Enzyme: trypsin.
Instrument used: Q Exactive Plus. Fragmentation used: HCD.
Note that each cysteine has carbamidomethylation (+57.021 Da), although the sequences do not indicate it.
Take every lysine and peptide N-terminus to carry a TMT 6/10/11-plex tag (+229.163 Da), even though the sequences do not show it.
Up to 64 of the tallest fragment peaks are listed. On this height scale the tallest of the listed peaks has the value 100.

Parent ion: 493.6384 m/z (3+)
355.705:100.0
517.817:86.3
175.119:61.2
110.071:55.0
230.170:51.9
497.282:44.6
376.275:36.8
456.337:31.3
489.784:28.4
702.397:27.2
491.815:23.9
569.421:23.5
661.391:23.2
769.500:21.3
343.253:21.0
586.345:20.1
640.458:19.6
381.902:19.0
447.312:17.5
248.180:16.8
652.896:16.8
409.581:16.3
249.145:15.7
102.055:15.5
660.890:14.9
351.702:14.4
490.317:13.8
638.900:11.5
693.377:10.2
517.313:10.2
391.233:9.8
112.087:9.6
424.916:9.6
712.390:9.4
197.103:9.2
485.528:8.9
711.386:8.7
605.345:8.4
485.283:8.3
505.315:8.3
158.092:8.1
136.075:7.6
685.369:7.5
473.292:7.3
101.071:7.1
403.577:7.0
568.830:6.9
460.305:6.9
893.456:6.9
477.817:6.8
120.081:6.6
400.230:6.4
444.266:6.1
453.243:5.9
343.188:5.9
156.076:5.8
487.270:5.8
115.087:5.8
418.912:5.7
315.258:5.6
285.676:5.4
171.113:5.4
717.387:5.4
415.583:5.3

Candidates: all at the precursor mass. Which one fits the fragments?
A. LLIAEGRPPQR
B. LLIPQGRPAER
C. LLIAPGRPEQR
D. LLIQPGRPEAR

Answer: A (LLIAEGRPPQR). Counting the matched b and y ions gives 13 for A, 8 for B, 9 for C and 8 for D.

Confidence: very strong, 99%
Marked peaks:
355.705 → y6++
175.119 → y1+
230.170 → whole tag
497.282 → y4+
456.337 → b2+
491.815 → b7++
569.421 → b3+
769.500 → b5+
343.253 → b1+
640.458 → b4+
652.896 → b10++
249.145 → y4++
102.055 → Imm-E
693.377 → y6-NH3+
112.087 → Imm-R-NH3
158.092 → y1-NH3+
101.071 → Imm-Q
568.830 → y10++
893.456 → y8-NH3+
400.230 → y3+
315.258 → a1+